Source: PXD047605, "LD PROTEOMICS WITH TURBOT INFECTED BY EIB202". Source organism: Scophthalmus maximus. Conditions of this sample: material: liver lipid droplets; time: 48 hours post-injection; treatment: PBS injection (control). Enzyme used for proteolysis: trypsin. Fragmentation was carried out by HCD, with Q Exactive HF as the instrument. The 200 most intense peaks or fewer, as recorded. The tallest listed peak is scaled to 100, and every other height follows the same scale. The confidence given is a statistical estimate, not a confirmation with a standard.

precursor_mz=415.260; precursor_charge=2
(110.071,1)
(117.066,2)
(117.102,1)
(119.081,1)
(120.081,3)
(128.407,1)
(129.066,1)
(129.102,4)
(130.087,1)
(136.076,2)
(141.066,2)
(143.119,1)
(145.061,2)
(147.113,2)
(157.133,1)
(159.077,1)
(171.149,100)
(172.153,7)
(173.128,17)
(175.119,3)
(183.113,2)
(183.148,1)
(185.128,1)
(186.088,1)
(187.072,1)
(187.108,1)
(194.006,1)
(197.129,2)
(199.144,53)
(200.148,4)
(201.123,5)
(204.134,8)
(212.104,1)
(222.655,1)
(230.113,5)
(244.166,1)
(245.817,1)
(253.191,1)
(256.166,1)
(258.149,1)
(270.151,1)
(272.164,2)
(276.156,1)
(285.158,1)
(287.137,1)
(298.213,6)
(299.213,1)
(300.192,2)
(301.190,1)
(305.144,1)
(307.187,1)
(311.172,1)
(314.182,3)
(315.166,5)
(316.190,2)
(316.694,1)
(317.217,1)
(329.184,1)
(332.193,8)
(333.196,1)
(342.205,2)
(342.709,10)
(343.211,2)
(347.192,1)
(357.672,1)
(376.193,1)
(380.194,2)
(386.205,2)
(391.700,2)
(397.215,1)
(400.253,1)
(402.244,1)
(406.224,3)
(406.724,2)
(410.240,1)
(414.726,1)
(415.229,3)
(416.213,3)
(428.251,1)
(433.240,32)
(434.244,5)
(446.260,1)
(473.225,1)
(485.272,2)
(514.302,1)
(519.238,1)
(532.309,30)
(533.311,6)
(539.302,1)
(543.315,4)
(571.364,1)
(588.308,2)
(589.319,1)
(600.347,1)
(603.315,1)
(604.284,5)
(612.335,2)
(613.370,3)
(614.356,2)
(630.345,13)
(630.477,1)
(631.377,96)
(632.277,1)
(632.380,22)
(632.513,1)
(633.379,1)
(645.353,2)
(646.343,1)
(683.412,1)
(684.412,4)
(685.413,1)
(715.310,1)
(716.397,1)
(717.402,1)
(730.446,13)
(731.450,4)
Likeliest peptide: VVVVTQGK, probability 99%
Chemical formula: C37H68N10O11; Matched intensity: 79%; Bonds covered: 7 of 7; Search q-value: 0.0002
Assigned peaks: 147.113 = y1; 204.134 = y2; 332.193 = y3; 433.240 = y4; 532.309 = y5; 631.377 = y6; 316.190 = y6 2+; 730.446 = y7; 199.144 = b2; 298.213 = b3; 683.412 = b7; 129.102 = y1-H2O; 130.087 = y1-NH3; 187.108 = y2-NH3; 314.182 = y3-H2O; 315.166 = y3-NH3; 415.229 = y4-H2O; 514.302 = y5-H2O; 613.370 = y6-H2O; 614.356 = y6-NH3; 307.187 = y6-H2O 2+; 171.149 = a2; 173.128 = internal VT-CO; 183.113 = internal VT-H2O; 186.088 = internal QG; 201.123 = internal VT; 212.104 = internal TQ-H2O; 230.113 = internal TQ; 287.137 = internal TQG; 300.192 = internal VVT; 311.172 = internal VTQ-H2O; 329.184 = internal VTQ; 386.205 = internal VTQG; 428.251 = internal VVTQ; 172.153 = a2 M+1; 200.148 = b2 M+1; 299.213 = b3 M+1; 316.694 = y6 2+ M+1; 333.196 = y3 M+1; 434.244 = y4 M+1; 533.311 = y5 M+1; 632.380 = y6 M+1; 633.379 = y6 M+2; 731.450 = y7 M+1